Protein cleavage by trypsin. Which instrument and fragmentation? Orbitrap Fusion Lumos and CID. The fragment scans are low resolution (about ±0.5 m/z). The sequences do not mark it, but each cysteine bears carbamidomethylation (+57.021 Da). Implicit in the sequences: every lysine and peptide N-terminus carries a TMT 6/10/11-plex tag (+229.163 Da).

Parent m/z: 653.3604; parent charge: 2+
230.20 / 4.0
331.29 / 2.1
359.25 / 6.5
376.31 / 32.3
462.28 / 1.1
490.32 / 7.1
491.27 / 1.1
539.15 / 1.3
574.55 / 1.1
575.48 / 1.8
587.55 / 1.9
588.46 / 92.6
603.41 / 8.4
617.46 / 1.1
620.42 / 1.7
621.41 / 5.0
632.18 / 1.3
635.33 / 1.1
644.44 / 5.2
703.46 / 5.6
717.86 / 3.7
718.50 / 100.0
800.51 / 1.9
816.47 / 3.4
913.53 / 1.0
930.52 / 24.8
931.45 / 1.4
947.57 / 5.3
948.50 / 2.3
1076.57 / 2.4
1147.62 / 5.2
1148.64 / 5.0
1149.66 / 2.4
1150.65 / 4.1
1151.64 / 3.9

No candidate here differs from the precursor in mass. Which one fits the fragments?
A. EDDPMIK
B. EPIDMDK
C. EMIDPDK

Candidate C, EMIDPDK. Matched b and y fragment ions: 6 for A, 5 for B and 10 for C.

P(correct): 99%
Ions assigned: a1 at 331.29; b1 at 359.25; y1 at 376.31; a2 at 462.28; b2 at 490.32; y3 at 588.46; b3 at 603.41; precursor-H2O 2+ at 644.44; y4 at 703.46; b4 at 718.50; y5 at 816.47; b6 at 930.52; b6 iso1 at 931.45; y6 at 947.57; y6 iso1 at 948.50